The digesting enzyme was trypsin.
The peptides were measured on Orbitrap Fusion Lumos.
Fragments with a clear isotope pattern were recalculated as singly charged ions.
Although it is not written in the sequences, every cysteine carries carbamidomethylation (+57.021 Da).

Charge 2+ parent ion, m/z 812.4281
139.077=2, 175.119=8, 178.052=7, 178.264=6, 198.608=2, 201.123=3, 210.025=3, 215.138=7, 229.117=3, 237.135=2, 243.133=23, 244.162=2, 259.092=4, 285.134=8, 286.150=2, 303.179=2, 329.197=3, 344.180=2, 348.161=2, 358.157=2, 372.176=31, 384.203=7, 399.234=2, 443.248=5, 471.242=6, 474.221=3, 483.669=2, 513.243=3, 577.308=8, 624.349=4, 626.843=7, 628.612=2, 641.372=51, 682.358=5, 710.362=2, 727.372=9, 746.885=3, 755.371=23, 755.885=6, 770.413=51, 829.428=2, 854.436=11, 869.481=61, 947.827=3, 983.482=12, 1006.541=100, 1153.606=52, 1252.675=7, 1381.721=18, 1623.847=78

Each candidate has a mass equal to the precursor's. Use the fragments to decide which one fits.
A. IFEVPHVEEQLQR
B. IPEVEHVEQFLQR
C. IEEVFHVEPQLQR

C

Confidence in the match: near certain
Interpreted peaks: [(175.12, "y1 +R"), (303.18, "y2 +Q"), (641.37, "y5 +PQL"), (770.41, "y6 +E"), (869.48, "y7 +V"), (1006.54, "y8 +H"), (1153.61, "y9 +F"), (577.31, "y9 2+"), (1252.68, "y10 +V"), (626.84, "y10 2+"), (1381.72, "y11 +E"), (755.89, "y12 2+ +E"), (243.13, "b2 +IE"), (372.18, "b3 +E"), (471.24, "b4 +V"), (755.37, "b6 +FH"), (854.44, "b7 +V"), (983.48, "b8 +E"), (286.15, "y2-NH3"), (399.23, "y3-NH3"), (624.35, "y5-NH3"), (682.36, "y11-H2O 2+"), (746.89, "y12-H2O 2+"), (215.14, "a2"), (344.18, "a3"), (443.25, "a4"), (727.37, "a6"), (1623.85, "parent"), (201.12, "internal-EV-CO"), (229.12, "internal-EV"), (237.14, "internal-HV"), (259.09, "internal-EE"), (285.13, "internal-FH"), (358.16, "internal-EEV"), (384.20, "internal-VFH"), (513.24, "internal-EVFH")]